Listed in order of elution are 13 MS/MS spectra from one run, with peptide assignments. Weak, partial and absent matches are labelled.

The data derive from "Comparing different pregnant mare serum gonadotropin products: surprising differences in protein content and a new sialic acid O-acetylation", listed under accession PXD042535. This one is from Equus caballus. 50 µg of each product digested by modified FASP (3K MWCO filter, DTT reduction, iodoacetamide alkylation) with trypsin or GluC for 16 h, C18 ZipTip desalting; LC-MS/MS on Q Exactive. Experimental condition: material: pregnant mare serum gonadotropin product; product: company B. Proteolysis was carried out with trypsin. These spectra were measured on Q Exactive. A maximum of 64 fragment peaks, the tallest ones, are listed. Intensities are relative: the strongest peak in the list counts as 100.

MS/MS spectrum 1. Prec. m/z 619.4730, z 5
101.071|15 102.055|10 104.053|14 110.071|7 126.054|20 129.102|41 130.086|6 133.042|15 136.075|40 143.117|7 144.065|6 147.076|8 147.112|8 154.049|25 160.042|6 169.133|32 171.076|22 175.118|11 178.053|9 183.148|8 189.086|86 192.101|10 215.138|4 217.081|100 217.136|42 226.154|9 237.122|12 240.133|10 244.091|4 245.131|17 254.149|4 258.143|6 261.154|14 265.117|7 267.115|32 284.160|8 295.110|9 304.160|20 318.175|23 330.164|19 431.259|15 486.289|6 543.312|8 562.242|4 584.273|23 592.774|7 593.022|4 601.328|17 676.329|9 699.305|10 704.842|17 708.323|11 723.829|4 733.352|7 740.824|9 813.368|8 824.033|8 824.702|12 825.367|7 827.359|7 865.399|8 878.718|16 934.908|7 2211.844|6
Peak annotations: 217.081 = b2; 189.086 = a2; 136.075 = Imm-Y; 304.160 = y2; 330.164 = b3; 704.842 = y10^2; 133.042 = Imm-C(cam); 101.071 = Imm-Q; 104.053 = Imm-M; 175.118 = y1; 102.055 = Imm-E; 699.305 = y5; 813.368 = y12^2; 824.033 = y19^3; 827.359 = y6; 733.352 = y11^2; 110.071 = Imm-H; 934.908 = y14^2; 562.242 = y4
Best candidate: SEIMYTDEKQDQC[Carbamidomethyl]GPLEK[Glutaryl]QHEEER (likely)

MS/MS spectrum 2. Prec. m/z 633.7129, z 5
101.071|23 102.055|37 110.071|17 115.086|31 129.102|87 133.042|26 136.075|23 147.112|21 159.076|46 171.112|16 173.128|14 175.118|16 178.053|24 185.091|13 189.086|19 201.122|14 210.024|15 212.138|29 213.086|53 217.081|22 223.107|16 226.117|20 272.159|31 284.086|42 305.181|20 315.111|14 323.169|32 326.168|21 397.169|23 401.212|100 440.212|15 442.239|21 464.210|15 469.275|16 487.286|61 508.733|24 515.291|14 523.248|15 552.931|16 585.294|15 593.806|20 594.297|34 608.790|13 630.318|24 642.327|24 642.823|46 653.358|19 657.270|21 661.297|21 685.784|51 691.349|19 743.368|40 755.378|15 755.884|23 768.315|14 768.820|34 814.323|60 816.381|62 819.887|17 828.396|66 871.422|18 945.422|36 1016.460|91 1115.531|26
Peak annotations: 1016.460 = y10; 129.102 = y1-H2O; 828.396 = y16^2; 816.381 = y8; 487.286 = b5; 642.823 = b13^2; 102.055 = Imm-E; 945.422 = y9; 594.297 = b12^2; 323.169 = int PPQ; 272.159 = int TVA; 1115.531 = y11; 508.733 = y10^2; 630.318 = y6; 755.884 = b15^2 M+1; 101.071 = Imm-Q; 147.112 = y1; 442.239 = y4; 326.168 = int PDL; 305.181 = y3; 691.349 = b14^2; 653.358 = b7-H2O; 110.071 = Imm-H; 819.887 = y16-NH3^2; 469.275 = b5-H2O; 755.378 = b15^2; 440.212 = int PDLN; 464.210 = y9-H2O^2; 585.294 = b12-H2O^2; 608.790 = y12^2
Best candidate: KLTSGPSSGN[Deamidated]KEPPQPDLNTVAEGETSHASK (likely)

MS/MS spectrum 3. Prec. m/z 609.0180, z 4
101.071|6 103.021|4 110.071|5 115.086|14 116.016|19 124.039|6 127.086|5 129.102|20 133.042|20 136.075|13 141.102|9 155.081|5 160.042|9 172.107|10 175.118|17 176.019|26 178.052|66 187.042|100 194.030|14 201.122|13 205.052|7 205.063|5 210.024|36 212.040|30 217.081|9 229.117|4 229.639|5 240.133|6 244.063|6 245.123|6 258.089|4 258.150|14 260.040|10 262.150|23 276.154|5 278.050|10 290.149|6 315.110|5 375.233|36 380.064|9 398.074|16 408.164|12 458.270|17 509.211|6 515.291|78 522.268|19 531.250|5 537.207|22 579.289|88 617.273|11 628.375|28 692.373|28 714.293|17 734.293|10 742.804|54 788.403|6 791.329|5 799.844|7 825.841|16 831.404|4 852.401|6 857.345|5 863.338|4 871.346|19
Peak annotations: none
Best candidate: none found

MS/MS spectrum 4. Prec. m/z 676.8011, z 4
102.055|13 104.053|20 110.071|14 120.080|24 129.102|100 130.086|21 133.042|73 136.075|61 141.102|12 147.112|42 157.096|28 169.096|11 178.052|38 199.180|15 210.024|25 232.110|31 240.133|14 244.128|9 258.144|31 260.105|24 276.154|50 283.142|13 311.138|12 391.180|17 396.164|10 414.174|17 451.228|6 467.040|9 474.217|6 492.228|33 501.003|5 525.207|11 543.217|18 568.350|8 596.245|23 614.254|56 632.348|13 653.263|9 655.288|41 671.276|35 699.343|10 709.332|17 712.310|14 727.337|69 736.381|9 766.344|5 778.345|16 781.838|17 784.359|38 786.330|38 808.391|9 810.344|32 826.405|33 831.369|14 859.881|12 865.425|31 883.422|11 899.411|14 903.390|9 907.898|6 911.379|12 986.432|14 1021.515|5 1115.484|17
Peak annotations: none
Best candidate: unassigned

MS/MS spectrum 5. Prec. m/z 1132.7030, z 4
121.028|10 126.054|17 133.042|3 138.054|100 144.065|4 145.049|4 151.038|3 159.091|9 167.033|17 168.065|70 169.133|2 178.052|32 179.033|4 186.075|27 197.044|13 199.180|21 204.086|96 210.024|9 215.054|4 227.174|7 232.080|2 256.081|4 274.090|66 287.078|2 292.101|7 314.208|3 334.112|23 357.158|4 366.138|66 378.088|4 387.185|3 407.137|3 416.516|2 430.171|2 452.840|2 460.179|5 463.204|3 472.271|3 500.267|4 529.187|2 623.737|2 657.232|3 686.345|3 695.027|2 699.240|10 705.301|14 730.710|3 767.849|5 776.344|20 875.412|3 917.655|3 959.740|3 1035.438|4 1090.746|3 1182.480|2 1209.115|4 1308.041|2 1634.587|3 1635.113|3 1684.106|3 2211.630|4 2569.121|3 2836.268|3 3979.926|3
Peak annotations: 199.180 = a2; 776.344 = y7; 705.301 = y6; 159.091 = Imm-W; 227.174 = b2; 500.267 = b5; 1035.438 = y9; 463.204 = y3; 686.345 = b6; 314.208 = b3; 1634.587 = y27^2; 472.271 = a5; 133.042 = Imm-C(cam); 875.412 = y8; 1182.480 = y10
Best candidate: LISGEWGC[Carbamidomethyl]C[Carbamidomethyl]PVPEAVC[Carbamidomethyl]C[Carbamidomethyl]SDHQHC[Carbamidomethyl]C[Carbamidomethyl]PQGYM[Oxidation]C[Carbamidomethyl]VAGGQC[Carbamidomethyl]QR with an M+1 precursor (likely)

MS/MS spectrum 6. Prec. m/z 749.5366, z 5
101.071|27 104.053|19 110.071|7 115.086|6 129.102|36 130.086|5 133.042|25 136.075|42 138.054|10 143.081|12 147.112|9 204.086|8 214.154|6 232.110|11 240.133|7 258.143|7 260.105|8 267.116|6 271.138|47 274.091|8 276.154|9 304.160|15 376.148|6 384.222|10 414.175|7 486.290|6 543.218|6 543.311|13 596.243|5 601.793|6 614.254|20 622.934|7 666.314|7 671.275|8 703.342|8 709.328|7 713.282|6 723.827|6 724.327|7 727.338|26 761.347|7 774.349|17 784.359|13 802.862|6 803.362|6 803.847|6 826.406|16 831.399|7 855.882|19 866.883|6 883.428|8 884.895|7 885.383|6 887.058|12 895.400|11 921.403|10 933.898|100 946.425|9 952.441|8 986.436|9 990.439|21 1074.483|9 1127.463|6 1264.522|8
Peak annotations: 136.075 = Imm-Y; 129.102 = y1-H2O; 101.071 = Imm-Q; 727.338 = b6; 133.042 = Imm-C(cam); 614.254 = b5; 104.053 = Imm-M; 855.882 = y14^2; 774.349 = y13^2; 826.406 = b7; 543.311 = y5; 887.058 = y22^3; 232.110 = int VC[Carbamidomethyl]-CO; 895.400 = b15^2; 921.403 = y15^2; 986.436 = b8; 1074.483 = y9; 147.112 = y1; 946.425 = y8; 276.154 = y2; 260.105 = int VC[Carbamidomethyl]; 703.342 = y6; 258.143 = y2-H2O; 666.314 = y11^2; 724.327 = y18^3; 414.175 = b3; 831.399 = y7; 709.328 = b6-H2O; 110.071 = Imm-H; 486.290 = y4; 723.827 = y12^2; 543.218 = b4; 601.793 = y10^2; 596.243 = b5-H2O; 130.086 = y1-NH3
Best candidate: EFHEAIVC[Carbamidomethyl]VGMDK[Carbamidomethyl]SEIMYTDEKQDQC[Carbamidomethyl]GPLEK (unlikely) / EFHEAIVC[Carbamidomethyl]VGM[Carbamidomethyl]DKSEIMYTDEKQDQC[Carbamidomethyl]GPLEK (unlikely) / EFHEAIVC[Carbamidomethyl]VGMD[Carbamidomethyl]KSEIMYTDEKQDQC[Carbamidomethyl]GPLEK (unlikely) / EFHEAIVC[Carbamidomethyl]VGMDKSE[Carbamidomethyl]IMYTDEKQDQC[Carbamidomethyl]GPLEK (unlikely)

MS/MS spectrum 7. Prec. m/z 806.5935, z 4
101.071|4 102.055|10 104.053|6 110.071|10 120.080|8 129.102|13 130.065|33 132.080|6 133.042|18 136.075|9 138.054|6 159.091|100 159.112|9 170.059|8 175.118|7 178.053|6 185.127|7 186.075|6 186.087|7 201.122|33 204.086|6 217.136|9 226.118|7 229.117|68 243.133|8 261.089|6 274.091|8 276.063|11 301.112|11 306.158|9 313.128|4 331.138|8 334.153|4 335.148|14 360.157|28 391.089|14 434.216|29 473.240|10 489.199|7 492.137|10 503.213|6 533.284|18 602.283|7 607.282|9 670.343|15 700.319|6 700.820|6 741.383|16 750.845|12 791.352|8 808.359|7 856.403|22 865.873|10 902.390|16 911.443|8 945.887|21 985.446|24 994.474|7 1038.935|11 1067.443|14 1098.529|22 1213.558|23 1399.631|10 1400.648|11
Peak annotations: 159.091 = Imm-W; 229.117 = b2; 201.122 = a2; 434.216 = y3; 360.157 = b3; 985.446 = y8; 1213.558 = y10; 856.403 = y7; 1098.529 = y9; 945.887 = y15^2; 533.284 = y4; 133.042 = Imm-C(cam); 741.383 = y6; 902.390 = b8; 670.343 = y5; 391.089 = int C[Carbamidomethyl]DD; 1067.443 = y18^2; 335.148 = y2; 750.845 = y12^2; 301.112 = int DGQ; 276.063 = int C[Carbamidomethyl]D; 1038.935 = y17^2; 865.873 = y14^2; 473.240 = b4; 1399.631 = y11; 492.137 = int C[Carbamidomethyl]DDT; 110.071 = Imm-H; 102.055 = Imm-E; 607.282 = y10^2; 331.138 = int WGS; 243.133 = int LE; 602.283 = b5; 175.118 = y1; 808.359 = y13^2; 186.087 = int GQ; 489.199 = int MLED; 700.820 = y11^2 M+1; 104.053 = Imm-M; 700.319 = y11^2; 503.213 = int EMLE; 261.089 = int EM; 101.071 = Imm-Q; 313.128 = int WGS-H2O
Best candidate: VEMLEDGQWGSVC[Carbamidomethyl]DDTWDLEDAHVVC[Carbamidomethyl]R with an M+2 precursor (confident)
Mods: carbamidomethylation on C13 and carbamidomethylation on C26 | Molecular formula: C135H201N37O49S3 | Monoisotopic mass: 3220.3536 Da | Explained intensity: 79% | Cleavages seen: 22 of 26

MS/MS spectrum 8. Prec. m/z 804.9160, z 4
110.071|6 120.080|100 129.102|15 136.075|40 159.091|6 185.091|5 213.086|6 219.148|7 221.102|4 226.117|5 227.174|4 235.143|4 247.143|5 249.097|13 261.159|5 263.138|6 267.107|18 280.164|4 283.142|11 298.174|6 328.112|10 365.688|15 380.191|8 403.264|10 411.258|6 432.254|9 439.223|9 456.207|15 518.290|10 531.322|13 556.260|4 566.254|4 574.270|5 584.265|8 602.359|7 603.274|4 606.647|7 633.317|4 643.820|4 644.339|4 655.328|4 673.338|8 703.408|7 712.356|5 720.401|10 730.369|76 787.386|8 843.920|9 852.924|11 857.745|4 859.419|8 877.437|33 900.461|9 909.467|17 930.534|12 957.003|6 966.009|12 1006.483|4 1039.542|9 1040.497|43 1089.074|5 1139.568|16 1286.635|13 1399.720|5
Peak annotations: 120.080 = Imm-F; 730.369 = y6; 1040.497 = y8; 136.075 = Imm-Y; 877.437 = y7; 267.107 = b2; 909.467 = b15^2; 1139.568 = y9; 129.102 = y1-H2O; 365.688 = y6^2; 456.207 = int PDDK; 1286.635 = y10; 249.097 = b2-H2O; 966.009 = b16^2; 852.924 = b14^2; 403.264 = y3; 518.290 = y4; 328.112 = int PDD; 900.461 = b22^3; 439.223 = y7^2; 843.920 = b14-H2O^2; 1039.542 = b17^2; 380.191 = b3; 859.419 = b7; 584.265 = int PDDKQ; 673.338 = b6; 606.647 = b15^3; 219.148 = int FV-CO; 298.174 = int PSI; 957.003 = b16-H2O^2; 159.091 = Imm-W; 411.258 = int PSII; 110.071 = Imm-H; 263.138 = int VY; 213.086 = int DP; 712.356 = y6-H2O; 185.091 = int PS; 261.159 = int LF; 1089.074 = b18^2; 574.270 = b5; 247.143 = int FV; 1399.720 = y11; 644.339 = b16^3; 655.328 = b6-H2O; 235.143 = int VY-CO; 1006.483 = b8; 556.260 = b5-H2O; 633.317 = y5; 280.164 = int PSI-H2O; 643.820 = y10^2; 227.174 = int II
Best candidate: EHIGHVWFTK[Carbamidomethyl]DPSIILFVYFPDDKQK (possible) / EHIGHVWFTKD[Carbamidomethyl]PSIILFVYFPDDKQK (unlikely)

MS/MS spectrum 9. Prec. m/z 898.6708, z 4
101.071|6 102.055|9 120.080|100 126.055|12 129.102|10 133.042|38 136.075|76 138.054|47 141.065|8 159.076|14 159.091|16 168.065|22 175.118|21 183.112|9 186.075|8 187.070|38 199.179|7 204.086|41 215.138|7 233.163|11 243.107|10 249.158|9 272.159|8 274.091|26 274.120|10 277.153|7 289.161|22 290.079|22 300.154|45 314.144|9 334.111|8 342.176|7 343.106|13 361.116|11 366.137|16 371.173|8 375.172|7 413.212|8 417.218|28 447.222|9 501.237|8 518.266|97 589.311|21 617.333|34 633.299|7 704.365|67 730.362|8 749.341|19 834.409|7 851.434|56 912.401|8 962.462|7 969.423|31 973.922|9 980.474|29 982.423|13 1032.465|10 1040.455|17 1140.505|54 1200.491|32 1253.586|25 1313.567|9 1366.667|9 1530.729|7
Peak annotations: 120.080 = Imm-F; 518.266 = y4; 136.075 = Imm-Y; 704.365 = y6; 851.434 = y7; 1140.505 = y9; 300.154 = b3; 187.070 = b2; 133.042 = Imm-C(cam); 617.333 = y5; 980.474 = y8; 417.218 = y3; 1253.586 = y10; 290.079 = int C[Carbamidomethyl]E; 289.161 = y2; 175.118 = y1; 159.091 = Imm-W; 159.076 = a2; 982.423 = b17^2; 243.107 = int NQ; 274.120 = int LC[Carbamidomethyl]; 314.144 = int ANQ; 102.055 = Imm-E; 249.158 = int YL-CO; 447.222 = b4; 1366.667 = y11; 973.922 = b17-NH3^2; 413.212 = int VANQ; 272.159 = a3; 501.237 = y4-NH3; 277.153 = int YL; 834.409 = y7-NH3; 962.462 = y8-H2O; 633.299 = b5; 342.176 = int NQV; 101.071 = Imm-Q
Best candidate: GELFWDDGETK[Carbamidomethyl]DTVANQVYLLC[Carbamidomethyl]EFSVTQNR (unlikely) / GELFWDD[Carbamidomethyl]GETKDTVANQVYLLC[Carbamidomethyl]EFSVTQNR (unlikely) / GELFWD[Carbamidomethyl]DGETKDTVANQVYLLC[Carbamidomethyl]EFSVTQNR (unlikely) / GELFWDDGETKD[Carbamidomethyl]TVANQVYLLC[Carbamidomethyl]EFSVTQNR (unlikely)

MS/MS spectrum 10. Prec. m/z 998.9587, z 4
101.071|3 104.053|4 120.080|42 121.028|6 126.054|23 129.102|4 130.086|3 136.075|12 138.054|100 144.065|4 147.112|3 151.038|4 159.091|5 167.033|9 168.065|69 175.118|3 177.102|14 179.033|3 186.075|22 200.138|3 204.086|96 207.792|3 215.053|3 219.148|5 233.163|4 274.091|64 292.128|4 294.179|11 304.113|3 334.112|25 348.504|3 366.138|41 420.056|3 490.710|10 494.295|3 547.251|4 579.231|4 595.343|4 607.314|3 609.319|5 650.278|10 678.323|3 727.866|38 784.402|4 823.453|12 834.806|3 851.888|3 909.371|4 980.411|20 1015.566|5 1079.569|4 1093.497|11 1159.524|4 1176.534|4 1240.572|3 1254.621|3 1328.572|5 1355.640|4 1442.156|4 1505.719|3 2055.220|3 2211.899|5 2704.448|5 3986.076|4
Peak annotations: 120.080 = Imm-F; 980.411 = b9; 177.102 = a1; 823.453 = y7; 136.075 = Imm-Y; 294.179 = y2; 1093.497 = b10; 650.278 = b6; 609.319 = y5; 159.091 = Imm-W; 1442.156 = y23-NH3^2; 292.128 = b2; 909.371 = b8; 129.102 = y1-H2O; 104.053 = Imm-M; 1079.569 = y9; 579.231 = b5; 494.295 = y4; 1240.572 = b11; 101.071 = Imm-Q; 304.113 = int SSE; 147.112 = y1; 130.086 = y1-NH3
Best candidate: [Carbamidomethyl]-FSTGEAMQALFVSSEYYNKNEWNC[Carbamidomethyl]QQTLDTVFK (unlikely)

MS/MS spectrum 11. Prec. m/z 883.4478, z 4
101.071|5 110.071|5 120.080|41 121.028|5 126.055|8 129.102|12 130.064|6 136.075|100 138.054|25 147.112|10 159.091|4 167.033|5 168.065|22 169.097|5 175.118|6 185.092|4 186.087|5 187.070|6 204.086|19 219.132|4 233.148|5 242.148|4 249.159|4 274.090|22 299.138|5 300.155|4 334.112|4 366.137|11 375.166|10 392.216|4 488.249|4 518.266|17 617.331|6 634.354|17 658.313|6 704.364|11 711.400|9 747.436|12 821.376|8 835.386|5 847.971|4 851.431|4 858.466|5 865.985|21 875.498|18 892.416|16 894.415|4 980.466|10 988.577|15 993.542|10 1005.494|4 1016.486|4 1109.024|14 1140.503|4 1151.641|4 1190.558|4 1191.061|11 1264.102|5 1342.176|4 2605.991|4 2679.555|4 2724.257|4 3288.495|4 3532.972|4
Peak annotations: 136.075 = Imm-Y; 120.080 = Imm-F; 875.498 = y7; 634.354 = y5; 892.416 = b7; 988.577 = y8; 1109.024 = b20^2; 747.436 = y6; 129.102 = y1-H2O; 375.166 = int IC[Carbamidomethyl]T; 147.112 = y1; 821.376 = b6; 617.331 = y5-NH3; 187.070 = int EG; 658.313 = b5; 186.087 = int GQ; 101.071 = Imm-Q; 110.071 = Imm-H; 858.466 = y7-NH3; 242.148 = int LQ; 1151.641 = y9; 1005.494 = b8; 1016.486 = b18^2; 1190.558 = b21^2; 488.249 = int IC[Carbamidomethyl]TL
Best candidate: [Carbamidomethyl]-RTDEVYALGAFDGLHTVEGQYYLQIC[Carbamidomethyl]TLLK (unlikely) / RTD[Carbamidomethyl]EVYALGAFDGLHTVEGQYYLQIC[Carbamidomethyl]TLLK (unlikely) / RTDE[Carbamidomethyl]VYALGAFDGLHTVEGQYYLQIC[Carbamidomethyl]TLLK (unlikely)

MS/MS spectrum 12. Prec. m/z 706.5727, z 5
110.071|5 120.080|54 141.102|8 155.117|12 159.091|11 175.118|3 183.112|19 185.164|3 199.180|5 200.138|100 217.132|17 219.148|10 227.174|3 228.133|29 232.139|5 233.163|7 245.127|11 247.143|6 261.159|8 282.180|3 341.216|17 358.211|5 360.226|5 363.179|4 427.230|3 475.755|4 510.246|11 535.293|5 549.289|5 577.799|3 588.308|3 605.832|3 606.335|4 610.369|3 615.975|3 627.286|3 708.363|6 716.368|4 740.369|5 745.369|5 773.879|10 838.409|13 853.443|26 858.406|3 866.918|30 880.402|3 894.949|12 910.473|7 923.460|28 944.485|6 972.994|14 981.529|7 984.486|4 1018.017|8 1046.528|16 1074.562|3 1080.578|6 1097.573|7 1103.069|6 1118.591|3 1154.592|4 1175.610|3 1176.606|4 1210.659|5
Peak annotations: 200.138 = a2; 120.080 = Imm-F; 866.918 = y13^2; 228.133 = b2; 923.460 = y14^2; 853.443 = y7; 341.216 = b3; 217.132 = int PF-CO; 1046.528 = y16^2; 972.994 = y15^2; 245.127 = int PF; 510.246 = y4; 159.091 = Imm-W; 219.148 = int FV-CO; 773.879 = y12^2; 261.159 = int IF; 981.529 = y8; 233.163 = int IF-CO; 247.143 = int FV; 1103.069 = y17^2; 1080.578 = b9; 360.226 = int LFV; 232.139 = y2; 199.180 = int LL-CO; 358.211 = int PFL; 110.071 = Imm-H; 363.179 = y3; 1176.606 = y18^2; 716.368 = y11^2; 588.308 = y9^2; 227.174 = int LL; 1175.610 = y9; 175.118 = y1; 858.406 = y13-NH3^2; 615.975 = y14^3
Best candidate: NLLIFHVDQPFLFVLWDQQH[Carbamidomethyl]KFPVFMGR (likely)

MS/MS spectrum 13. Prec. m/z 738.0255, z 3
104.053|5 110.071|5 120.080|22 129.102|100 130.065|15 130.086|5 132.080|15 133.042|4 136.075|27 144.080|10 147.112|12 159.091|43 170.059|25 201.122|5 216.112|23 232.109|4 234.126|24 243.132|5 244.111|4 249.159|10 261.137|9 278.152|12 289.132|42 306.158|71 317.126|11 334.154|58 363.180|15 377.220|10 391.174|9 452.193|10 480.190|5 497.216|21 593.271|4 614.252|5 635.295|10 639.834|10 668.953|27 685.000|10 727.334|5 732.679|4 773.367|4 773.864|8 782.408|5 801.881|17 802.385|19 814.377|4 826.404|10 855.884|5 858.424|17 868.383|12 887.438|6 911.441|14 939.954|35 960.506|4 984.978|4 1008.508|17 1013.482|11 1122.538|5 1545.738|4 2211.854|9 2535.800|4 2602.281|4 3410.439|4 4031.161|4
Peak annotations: 129.102 = y1-H2O; 306.158 = a2; 334.154 = b2; 159.091 = Imm-W; 939.954 = y16^2; 136.075 = Imm-Y; 120.080 = Imm-F; 497.216 = b3; 802.385 = y14^2 M+1; 801.881 = y14^2; 858.424 = y15^2; 1008.508 = y8; 911.441 = y7; 147.112 = y1; 278.152 = y2; 1013.482 = y17^2; 377.220 = y3; 104.053 = Imm-M; 130.086 = y1-NH3; 782.408 = y6; 110.071 = Imm-H; 243.132 = int LE; 1122.538 = y9
Best candidate: WFYIAGASH[Carbamidomethyl]NPEYLEVMK (likely)